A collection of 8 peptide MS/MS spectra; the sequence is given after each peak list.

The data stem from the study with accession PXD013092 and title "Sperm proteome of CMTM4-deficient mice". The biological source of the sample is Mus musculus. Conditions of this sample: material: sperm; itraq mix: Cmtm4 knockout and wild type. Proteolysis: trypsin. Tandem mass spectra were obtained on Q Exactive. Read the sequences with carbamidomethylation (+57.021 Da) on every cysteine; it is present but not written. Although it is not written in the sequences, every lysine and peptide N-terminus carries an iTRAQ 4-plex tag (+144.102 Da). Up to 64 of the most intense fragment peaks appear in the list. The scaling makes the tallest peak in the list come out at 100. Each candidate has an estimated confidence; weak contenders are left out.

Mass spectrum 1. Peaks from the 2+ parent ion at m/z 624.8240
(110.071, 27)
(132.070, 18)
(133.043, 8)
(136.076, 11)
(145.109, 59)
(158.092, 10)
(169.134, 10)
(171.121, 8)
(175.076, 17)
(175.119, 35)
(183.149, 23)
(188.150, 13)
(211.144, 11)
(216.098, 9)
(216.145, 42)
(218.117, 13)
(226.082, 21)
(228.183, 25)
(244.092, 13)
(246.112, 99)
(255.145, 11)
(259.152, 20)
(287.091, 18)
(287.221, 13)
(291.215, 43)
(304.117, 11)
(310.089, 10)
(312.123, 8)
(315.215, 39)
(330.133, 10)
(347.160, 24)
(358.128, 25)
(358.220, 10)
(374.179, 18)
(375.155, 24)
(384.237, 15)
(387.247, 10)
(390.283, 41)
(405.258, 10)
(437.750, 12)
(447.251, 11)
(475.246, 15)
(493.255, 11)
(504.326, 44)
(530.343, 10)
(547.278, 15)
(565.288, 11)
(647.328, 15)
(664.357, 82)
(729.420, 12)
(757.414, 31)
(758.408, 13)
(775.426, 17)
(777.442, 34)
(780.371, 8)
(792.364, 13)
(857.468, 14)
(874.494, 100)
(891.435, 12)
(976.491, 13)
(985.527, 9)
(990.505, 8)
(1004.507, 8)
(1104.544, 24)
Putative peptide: NVVACESIGR (0.90)
Share of listed intensity explained: 13%; Source protein: Large ribosomal subunit protein uL18m (Mrpl18, Q9CQL5); Species: Mus musculus
Fragment matches: 175.119 [y1] | 792.364 [y7] | 891.435 [y8] | 990.505 [y9] | 259.152 [b1] | 358.220 [b2] | 158.092 [y1-NH3] | 133.043 [imm. C(cam)] | 145.109 [intact tag]

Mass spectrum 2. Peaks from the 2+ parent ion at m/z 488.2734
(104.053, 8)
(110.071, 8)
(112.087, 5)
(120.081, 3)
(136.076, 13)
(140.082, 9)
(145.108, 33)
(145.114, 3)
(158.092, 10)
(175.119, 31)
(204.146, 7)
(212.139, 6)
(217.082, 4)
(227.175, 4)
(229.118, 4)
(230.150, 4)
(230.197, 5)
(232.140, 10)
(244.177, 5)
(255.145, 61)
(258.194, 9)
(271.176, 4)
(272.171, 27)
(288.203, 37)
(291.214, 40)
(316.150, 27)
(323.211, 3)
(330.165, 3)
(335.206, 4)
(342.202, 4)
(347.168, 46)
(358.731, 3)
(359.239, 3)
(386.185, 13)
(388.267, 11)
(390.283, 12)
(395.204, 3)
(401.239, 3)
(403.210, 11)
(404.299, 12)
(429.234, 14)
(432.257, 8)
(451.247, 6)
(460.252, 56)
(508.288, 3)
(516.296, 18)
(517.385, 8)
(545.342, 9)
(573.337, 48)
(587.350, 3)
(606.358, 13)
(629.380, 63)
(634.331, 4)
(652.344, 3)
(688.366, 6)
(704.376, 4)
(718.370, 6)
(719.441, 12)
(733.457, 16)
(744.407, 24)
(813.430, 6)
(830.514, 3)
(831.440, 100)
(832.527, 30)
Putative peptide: SDLLMPR (0.99)
Share of listed intensity explained: 52%; Source protein: Alcohol dehydrogenase 1 (Adh1, P00329); Species: Mus musculus
Fragment matches: 175.119 [y1] | 272.171 [y2] | 403.210 [y3] | 516.296 [y4] | 629.380 [y5] | 744.407 [y6] | 232.140 [b1] | 347.168 [b2] | 460.252 [b3] | 573.337 [b4] | 704.376 [b5] | 158.092 [y1-NH3] | 255.145 [y2-NH3] | 386.185 [y3-NH3] | 204.146 [a1] | 432.257 [a3] | 545.342 [a4] | 227.175 [int LL] | 229.118 [int DL] | 342.202 [int DLL] | 104.053 [imm. M] | 112.087 [imm. R-NH3] | 145.108 [intact tag]

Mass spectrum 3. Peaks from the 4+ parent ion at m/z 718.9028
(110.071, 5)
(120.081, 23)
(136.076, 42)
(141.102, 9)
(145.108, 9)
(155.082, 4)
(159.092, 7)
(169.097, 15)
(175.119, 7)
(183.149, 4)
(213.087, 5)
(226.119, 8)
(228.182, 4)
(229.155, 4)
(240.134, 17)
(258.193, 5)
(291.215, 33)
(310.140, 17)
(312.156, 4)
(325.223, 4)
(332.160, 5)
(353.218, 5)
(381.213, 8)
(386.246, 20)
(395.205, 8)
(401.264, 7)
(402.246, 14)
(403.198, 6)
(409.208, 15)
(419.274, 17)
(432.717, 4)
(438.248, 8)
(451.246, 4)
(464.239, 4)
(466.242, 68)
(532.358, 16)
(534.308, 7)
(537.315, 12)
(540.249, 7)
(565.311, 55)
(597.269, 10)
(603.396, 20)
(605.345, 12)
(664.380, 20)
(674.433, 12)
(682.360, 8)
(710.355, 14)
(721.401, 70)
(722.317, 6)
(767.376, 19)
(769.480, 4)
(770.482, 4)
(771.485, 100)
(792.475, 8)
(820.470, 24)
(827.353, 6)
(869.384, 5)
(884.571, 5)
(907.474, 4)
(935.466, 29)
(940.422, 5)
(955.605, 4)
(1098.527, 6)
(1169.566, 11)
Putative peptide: SYAVVGVPPDVMGIGPAYAIPAALQK (0.99)
Share of listed intensity explained: 76%
Fragment matches: 291.215 [y1] | 419.274 [y2] | 532.358 [y3] | 603.396 [y4] | 674.433 [y5] | 771.485 [y6] | 386.246 [y6^2+] | 884.571 [y7] | 955.605 [y8] | 395.205 [b2] | 466.242 [b3] | 565.311 [b4] | 664.380 [b5] | 721.401 [b6] | 820.470 [b7] | 401.264 [y2-H2O] | 402.246 [y2-NH3] | 438.248 [a3] | 537.315 [a4] | 792.475 [a7] | 141.102 [int PA-CO] | 155.082 [int GP] | 169.097 [int PA] | 213.087 [int PD] | 226.119 [int GPA] | 240.134 [int PAA] | 310.140 [int PPD] | 312.156 [int PDV] | 332.160 [int PAY] | 353.218 [int VGVP] | 403.198 [int PAYA] | 409.208 [int VPPD] | 540.249 [int PPDVM] | 597.269 [int PPDVMG] | 136.076 [imm. Y] | 145.108 [intact tag]

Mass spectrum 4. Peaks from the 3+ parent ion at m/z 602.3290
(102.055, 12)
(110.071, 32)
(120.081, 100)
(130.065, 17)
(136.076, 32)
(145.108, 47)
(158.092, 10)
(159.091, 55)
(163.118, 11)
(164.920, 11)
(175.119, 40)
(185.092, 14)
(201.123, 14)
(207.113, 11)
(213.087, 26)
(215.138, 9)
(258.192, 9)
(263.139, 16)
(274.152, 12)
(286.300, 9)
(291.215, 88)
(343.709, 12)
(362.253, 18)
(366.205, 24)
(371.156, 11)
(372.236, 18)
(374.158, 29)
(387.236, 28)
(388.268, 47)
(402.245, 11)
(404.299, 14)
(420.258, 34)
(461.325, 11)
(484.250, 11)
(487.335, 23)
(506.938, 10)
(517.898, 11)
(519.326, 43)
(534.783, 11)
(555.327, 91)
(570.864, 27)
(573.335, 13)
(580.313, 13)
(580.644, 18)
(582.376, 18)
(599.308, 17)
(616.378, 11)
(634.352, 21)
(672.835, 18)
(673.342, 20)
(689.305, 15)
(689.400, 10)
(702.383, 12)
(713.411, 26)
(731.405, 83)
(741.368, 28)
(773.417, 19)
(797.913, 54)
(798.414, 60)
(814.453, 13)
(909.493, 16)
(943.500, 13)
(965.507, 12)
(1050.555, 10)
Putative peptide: ELPAWVSFPDVEK (0.99)
Share of listed intensity explained: 43%; Source protein: Extended synaptotagmin-1 (Esyt1, Q3U7R1); Species: Mus musculus
Fragment matches: 291.215 [y1] | 420.258 [y2] | 519.326 [y3] | 634.352 [y4] | 731.405 [y5] | 366.205 [y5^2+] | 965.507 [y7] | 274.152 [b1] | 387.236 [b2] | 555.327 [b4] | 402.245 [y2-H2O] | 909.493 [b7-H2O] | 102.055 [imm. E] | 120.081 [imm. F] | 159.091 [imm. W] | 145.108 [intact tag]

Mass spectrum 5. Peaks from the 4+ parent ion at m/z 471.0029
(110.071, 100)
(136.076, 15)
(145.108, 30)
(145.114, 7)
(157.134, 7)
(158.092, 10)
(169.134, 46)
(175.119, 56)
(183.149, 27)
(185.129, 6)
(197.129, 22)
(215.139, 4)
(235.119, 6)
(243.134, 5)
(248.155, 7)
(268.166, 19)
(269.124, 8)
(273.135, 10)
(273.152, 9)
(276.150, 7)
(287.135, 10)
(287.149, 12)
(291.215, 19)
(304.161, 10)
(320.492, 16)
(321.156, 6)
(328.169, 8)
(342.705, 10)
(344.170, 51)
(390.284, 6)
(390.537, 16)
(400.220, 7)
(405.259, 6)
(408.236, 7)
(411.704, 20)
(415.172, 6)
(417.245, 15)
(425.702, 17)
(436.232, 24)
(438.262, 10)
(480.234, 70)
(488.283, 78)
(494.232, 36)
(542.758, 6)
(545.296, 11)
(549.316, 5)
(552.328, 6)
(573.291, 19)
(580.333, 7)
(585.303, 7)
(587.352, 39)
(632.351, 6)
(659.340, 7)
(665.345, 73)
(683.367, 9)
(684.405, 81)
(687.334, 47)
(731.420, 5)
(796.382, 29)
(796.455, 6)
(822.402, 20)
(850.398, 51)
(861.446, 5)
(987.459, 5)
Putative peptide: YGAHNYHPLPVALER (0.99)
Share of listed intensity explained: 69%; Source protein: Ornithine aminotransferase, mitochondrial (Oat, P29758); Species: Mus musculus
Fragment matches: 175.119 [y1] | 304.161 [y2] | 417.245 [y3] | 488.283 [y4] | 587.352 [y5] | 684.405 [y6] | 342.705 [y6^2+] | 436.232 [b3] | 573.291 [b4] | 287.149 [b4^2+] | 687.334 [b5] | 344.170 [b5^2+] | 850.398 [b6] | 425.702 [b6^2+] | 987.459 [b7] | 494.232 [b7^2+] | 542.758 [b8^2+] | 158.092 [y1-NH3] | 287.135 [y2-NH3] | 400.220 [y3-NH3] | 408.236 [a3] | 545.296 [a4] | 659.340 [a5] | 822.402 [a6] | 157.134 [int AL-CO] | 169.134 [int PV-CO] | 185.129 [int AL] | 197.129 [int PV] | 215.139 [int LE-CO] | 235.119 [int HP] | 243.134 [int LE] | 268.166 [int PVA] | 415.172 [int HNY] | 110.071 [imm. H] | 136.076 [imm. Y] | 145.108 [intact tag]

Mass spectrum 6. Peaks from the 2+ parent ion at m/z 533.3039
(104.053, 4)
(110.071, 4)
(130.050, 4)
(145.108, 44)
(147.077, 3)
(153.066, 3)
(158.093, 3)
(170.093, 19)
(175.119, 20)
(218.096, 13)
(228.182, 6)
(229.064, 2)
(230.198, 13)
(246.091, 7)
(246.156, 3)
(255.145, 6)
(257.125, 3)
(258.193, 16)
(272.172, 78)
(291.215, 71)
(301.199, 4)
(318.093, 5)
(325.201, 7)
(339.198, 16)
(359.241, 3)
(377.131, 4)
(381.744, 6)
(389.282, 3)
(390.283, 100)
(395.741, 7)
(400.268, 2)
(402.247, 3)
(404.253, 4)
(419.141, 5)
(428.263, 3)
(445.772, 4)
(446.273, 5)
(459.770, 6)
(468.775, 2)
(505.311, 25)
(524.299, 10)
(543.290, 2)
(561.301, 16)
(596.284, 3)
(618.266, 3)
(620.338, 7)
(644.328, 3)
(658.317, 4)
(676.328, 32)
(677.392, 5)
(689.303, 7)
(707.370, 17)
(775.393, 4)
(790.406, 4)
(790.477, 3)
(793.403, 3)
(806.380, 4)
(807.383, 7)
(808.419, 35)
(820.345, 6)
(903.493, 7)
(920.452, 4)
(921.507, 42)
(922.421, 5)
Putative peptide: LTSDDVK (0.99)
Share of listed intensity explained: 55%; Source protein: Small ribosomal subunit protein uS15 (Rps13, P62301); Species: Mus musculus
Fragment matches: 291.215 [y1] | 390.283 [y2] | 505.311 [y3] | 620.338 [y4] | 707.370 [y5] | 808.419 [y6] | 258.193 [b1] | 359.241 [b2] | 446.273 [b3] | 561.301 [b4] | 676.328 [b5] | 775.393 [b6] | 790.406 [y6-H2O] | 428.263 [b3-H2O] | 543.290 [b4-H2O] | 658.317 [b5-H2O] | 230.198 [a1] | 524.299 [precursor-H2O^2+] | 318.093 [int SDD] | 419.141 [int TSDD] | 145.108 [intact tag]

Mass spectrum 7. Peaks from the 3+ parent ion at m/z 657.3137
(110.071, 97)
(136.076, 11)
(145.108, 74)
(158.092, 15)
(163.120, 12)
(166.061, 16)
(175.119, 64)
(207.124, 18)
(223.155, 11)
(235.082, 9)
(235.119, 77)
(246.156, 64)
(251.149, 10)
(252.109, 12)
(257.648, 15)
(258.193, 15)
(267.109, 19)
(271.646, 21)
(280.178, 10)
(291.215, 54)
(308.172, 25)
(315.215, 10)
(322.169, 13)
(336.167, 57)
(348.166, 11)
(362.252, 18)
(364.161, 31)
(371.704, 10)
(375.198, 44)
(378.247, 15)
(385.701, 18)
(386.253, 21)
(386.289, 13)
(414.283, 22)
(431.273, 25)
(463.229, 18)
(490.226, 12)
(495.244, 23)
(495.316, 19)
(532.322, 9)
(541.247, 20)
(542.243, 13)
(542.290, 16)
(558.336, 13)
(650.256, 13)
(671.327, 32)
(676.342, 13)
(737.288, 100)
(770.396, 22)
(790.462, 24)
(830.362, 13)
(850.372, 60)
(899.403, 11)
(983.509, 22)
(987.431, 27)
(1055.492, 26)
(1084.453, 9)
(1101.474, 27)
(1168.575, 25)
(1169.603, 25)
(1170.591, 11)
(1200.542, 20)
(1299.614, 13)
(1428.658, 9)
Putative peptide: YPHEVVNHLSCDEAR (0.99)
Share of listed intensity explained: 68%; Source protein: Sperm acrosome-associated protein 9 (Spaca9, Q7TPM5); Species: Mus musculus
Fragment matches: 175.119 [y1] | 246.156 [y2] | 375.198 [y3] | 490.226 [y4] | 650.256 [y5] | 737.288 [y6] | 850.372 [y7] | 987.431 [y8] | 1101.474 [y9] | 1200.542 [y10] | 1299.614 [y11] | 1428.658 [y12] | 308.172 [b1] | 542.290 [b3] | 271.646 [b3^2+] | 671.327 [b4] | 336.167 [b4^2+] | 770.396 [b5] | 385.701 [b5^2+] | 983.509 [b7] | 158.092 [y1-NH3] | 1084.453 [y9-NH3] | 280.178 [a1] | 207.124 [int PH-CO] | 223.155 [int HL-CO] | 235.119 [int PH] | 251.149 [int HL] | 252.109 [int NH] | 267.109 [int HE] | 364.161 [int PHE] | 463.229 [int PHEV] | 676.342 [int PHEVVN] | 110.071 [imm. H] | 136.076 [imm. Y] | 145.108 [intact tag]

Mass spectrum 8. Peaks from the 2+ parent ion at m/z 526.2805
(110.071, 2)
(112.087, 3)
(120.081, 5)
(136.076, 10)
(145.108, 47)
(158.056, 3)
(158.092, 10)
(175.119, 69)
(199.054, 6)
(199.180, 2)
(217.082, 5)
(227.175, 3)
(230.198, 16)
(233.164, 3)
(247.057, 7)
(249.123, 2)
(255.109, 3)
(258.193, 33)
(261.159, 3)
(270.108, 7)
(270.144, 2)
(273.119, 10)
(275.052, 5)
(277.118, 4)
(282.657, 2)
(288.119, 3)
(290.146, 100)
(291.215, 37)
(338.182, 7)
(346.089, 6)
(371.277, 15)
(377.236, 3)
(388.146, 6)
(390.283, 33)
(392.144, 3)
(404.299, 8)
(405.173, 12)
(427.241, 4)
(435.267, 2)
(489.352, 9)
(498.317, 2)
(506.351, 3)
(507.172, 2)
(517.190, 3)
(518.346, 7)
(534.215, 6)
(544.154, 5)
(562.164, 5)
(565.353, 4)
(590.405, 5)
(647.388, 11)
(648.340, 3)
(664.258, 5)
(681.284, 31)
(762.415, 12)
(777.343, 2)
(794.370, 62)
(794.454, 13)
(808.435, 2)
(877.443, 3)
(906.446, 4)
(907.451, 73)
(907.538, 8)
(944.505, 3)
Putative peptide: IIFEDDR (0.99)
Share of listed intensity explained: 62%; Source protein: Adenosine 5'-monophosphoramidase HINT1 (Hint1, P70349); Species: Mus musculus
Fragment matches: 175.119 [y1] | 290.146 [y2] | 405.173 [y3] | 534.215 [y4] | 681.284 [y5] | 794.370 [y6] | 258.193 [b1] | 371.277 [b2] | 518.346 [b3] | 647.388 [b4] | 762.415 [b5] | 877.443 [b6] | 158.092 [y1-NH3] | 273.119 [y2-NH3] | 388.146 [y3-NH3] | 517.190 [y4-NH3] | 664.258 [y5-NH3] | 777.343 [y6-NH3] | 230.198 [a1] | 233.164 [int IF-CO] | 249.123 [int FE-CO] | 261.159 [int IF] | 277.118 [int FE] | 392.144 [int FED] | 507.172 [int FEDD] | 112.087 [imm. R-NH3] | 120.081 [imm. F] | 145.108 [intact tag]